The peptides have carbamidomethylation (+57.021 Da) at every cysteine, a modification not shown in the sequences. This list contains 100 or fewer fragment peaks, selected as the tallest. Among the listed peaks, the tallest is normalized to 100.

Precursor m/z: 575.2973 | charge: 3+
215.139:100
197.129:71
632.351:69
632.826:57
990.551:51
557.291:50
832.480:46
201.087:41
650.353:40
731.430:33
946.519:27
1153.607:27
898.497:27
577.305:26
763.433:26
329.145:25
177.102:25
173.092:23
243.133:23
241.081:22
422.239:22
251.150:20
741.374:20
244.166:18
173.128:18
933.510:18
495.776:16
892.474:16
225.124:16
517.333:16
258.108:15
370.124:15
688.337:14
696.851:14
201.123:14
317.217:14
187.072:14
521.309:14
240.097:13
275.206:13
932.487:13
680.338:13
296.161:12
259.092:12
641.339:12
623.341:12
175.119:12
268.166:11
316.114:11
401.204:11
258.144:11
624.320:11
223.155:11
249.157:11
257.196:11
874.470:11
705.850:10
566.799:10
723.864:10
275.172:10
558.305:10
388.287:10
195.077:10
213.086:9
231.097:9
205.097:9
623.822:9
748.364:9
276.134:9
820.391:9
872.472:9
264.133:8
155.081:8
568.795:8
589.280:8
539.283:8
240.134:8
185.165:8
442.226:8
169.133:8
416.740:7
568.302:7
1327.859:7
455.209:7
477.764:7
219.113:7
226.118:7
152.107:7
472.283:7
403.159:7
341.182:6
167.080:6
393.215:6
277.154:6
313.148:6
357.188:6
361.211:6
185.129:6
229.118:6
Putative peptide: ELAEQYGTTVDEIKK
Probability correct: 0.99
Monoisotopic mass: 1722.8676 Da
Mass error: +1.4 ppm
Matched intensity: 40%
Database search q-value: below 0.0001
Neutral mass: 1722.870 Da
Residues whose order the peaks leave open: E1-L2
Peak identities: a2 215.139, b2-H2O 225.124, b2 243.133, y2-H2O 257.196, y2 275.206, b3-H2O 296.161, int(AEQ) 329.145, y3 388.287, y7++ 416.740, int(LAEQ) 442.226, y9++ 495.776, y4 517.333, y10-H2O++ 568.302, y10-NH3++ 568.795, y10++ 577.305, y5 632.351, y11-NH3++ 632.826, y11++ 641.339, y12-H2O++ 696.851, y12++ 705.850, y6 731.430, y13++ 741.374, y7 832.480, y8 933.510, y9 990.551, y10 1153.607
Probable second peptide in the scan: EEEIEVFQK (2+), giving b2 259.092, y2 275.172, y3 422.239, y4 521.309, y6 763.433, y7 892.474

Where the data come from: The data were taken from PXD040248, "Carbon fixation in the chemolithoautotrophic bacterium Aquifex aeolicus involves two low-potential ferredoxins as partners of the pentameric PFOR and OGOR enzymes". Sample species: Aquifex aeolicus. The sample: strain: VF5; material: cells; medium: SME mineral medium with thiosulfate under H2/CO2; time: late exponential phase; extract: total protein extract (5% SDS), S-Trap digestion. The peptides result from digestion with trypsin. Fragment spectra were generated by HCD and measured on Q Exactive.